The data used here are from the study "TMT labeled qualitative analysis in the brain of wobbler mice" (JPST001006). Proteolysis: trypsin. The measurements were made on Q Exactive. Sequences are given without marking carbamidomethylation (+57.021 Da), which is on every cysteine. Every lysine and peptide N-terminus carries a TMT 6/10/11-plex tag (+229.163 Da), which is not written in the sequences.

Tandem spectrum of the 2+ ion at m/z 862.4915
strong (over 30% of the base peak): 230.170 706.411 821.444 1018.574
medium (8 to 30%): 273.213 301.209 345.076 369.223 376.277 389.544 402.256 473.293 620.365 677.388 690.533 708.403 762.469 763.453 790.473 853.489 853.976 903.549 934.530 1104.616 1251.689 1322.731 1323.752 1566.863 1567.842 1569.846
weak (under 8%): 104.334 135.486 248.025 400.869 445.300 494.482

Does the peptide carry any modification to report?
Yes, the peptide bears deamidation on N8.

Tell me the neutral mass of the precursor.
The m/z less the proton mass (1.00728), all multiplied by 2, is 1722.968 Da.

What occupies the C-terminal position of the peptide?
K (lysine).

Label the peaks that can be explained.
706.411: y4, 1018.574: b8, 230.170: whole tag, 821.444: y5, 790.473: b6, 473.293: b3, 620.365: b4, 677.388: b5, 376.277: y1, 1104.616: y8, 934.530: y6, 903.549: b7, 402.256: b2, 1251.689: y9, 853.489: parent-H2O^2, 273.213: a1, 301.209: b1, 762.469: a6, 853.976: parent-NH3^2, 1322.731: y10, 445.300: a3

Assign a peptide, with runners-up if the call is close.
ATAFGILN(+0.98)GLCK
Est. probability: 0.99